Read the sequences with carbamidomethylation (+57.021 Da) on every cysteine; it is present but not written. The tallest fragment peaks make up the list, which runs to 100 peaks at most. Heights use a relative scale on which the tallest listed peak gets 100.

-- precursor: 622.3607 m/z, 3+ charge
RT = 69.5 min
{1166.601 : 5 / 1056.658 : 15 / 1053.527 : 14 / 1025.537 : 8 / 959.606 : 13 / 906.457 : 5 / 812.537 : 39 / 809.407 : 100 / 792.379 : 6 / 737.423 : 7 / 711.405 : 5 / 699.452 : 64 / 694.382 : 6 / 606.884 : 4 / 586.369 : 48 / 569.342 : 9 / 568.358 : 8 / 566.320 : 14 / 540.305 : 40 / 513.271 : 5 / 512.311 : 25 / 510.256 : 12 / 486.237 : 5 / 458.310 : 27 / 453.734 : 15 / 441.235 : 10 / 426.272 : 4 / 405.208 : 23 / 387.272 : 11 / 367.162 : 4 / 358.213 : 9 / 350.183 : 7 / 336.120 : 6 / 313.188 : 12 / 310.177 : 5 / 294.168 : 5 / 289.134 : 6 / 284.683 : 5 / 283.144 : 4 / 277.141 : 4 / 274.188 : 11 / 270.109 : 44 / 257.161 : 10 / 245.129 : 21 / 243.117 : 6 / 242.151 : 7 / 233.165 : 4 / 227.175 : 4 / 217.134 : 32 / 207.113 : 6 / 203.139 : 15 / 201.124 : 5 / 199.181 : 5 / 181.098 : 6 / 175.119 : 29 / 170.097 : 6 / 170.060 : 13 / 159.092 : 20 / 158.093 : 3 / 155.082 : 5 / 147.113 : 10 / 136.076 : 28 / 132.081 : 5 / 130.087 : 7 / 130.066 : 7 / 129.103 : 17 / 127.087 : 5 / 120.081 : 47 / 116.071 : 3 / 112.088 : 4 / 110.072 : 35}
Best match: RHFVPGDPFLLQALVR [firm]
Modified residues: none; Formula: C88H137N25O20; Theoretical neutral mass: 1864.0472 Da; Mass error: +7.0 ppm; Matched intensity: 76%; Protein: C4a anaphylatoxin (LOC100059239, A0A9L0R7H5); Location: 376-391; Species: Equus caballus; Observed mass: 1864.060 Da; Order taken from the database: R1-H2, P5-G6
Annotated peaks: y(1) (175.119) | y(2) (274.188) | y(3) (387.272) | y(4) (458.310) | y(5) (586.369) | y(6) (699.452) | y(7) (812.537) | y(8) (959.606) | y(9) (1056.658) | b(2) (294.168) | b(3) (441.235) | b(4) (540.305) | b(6) (694.382) | b(7) (809.407) | b(7)²⁺ (405.208) | b(8) (906.457) | b(8)²⁺ (453.734) | b(9) (1053.527) | y(1)-NH3 (158.093) | y(2)-NH3 (257.161) | y(5)-NH3 (569.342) | b(2)-NH3 (277.141) | b(5)-H2O²⁺ (310.177) | b(7)-NH3 (792.379) | a(4) (512.311) | a(9) (1025.537) | PG-CO internal (127.087) | PG internal (155.082) | LL-CO internal (199.181) | PF-CO internal (217.134) | LL internal (227.175) | LQ internal (242.151) | PF internal (245.129) | PGD internal (270.109) | LQA internal (313.188) | PFL internal (358.213) | PGDP internal (367.162) | LLQA internal (426.272) | imm(H) (110.072) | imm(R-NH3) (112.088) | imm(F) (120.081)

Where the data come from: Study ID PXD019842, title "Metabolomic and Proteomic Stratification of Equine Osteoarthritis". Derived from Equus caballus. Experimental condition: material: synovial fluid; extract: ProteoMiner depleted. The digestion used trypsin. Acquired on Q Exactive.